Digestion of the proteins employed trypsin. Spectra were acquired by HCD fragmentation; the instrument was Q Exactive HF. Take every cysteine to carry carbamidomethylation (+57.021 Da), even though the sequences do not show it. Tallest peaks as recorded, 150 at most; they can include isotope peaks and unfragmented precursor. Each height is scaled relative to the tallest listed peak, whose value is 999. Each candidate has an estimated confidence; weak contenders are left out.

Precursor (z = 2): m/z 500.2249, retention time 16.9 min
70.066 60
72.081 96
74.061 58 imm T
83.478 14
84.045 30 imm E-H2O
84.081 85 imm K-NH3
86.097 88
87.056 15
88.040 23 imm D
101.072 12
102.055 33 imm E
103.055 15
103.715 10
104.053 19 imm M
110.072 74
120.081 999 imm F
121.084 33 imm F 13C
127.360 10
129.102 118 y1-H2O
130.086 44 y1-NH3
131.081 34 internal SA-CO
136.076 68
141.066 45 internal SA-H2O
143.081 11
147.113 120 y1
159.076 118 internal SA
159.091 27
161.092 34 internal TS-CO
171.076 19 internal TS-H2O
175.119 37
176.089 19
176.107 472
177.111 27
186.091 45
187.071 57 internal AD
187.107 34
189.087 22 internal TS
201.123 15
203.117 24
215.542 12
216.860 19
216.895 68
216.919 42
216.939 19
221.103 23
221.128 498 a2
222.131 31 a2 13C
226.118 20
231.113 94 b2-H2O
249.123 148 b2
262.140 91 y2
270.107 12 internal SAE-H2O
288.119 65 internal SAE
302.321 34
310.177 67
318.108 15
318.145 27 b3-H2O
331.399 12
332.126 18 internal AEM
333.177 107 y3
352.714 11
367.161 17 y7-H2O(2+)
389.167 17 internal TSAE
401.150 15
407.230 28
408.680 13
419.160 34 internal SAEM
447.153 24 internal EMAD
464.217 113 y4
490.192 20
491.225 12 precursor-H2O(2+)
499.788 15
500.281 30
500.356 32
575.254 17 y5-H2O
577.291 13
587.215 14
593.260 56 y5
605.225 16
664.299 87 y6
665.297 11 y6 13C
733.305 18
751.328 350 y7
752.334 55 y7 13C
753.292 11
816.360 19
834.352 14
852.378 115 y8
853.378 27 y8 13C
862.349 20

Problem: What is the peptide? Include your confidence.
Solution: FTSAEMADK
Assignment confidence: firm, 99%
Could also be: none close

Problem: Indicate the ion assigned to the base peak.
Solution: The peak at m/z 120.081 is the ion imm F, which here means the immonium ion of phenylalanine.

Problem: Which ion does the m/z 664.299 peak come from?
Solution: m/z 664.299 is identified as y6, representing the last 6 residues (AEMADK), charge 1+.

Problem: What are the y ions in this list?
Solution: y1, y2, y3, y4, y5, y6, y7 and y8.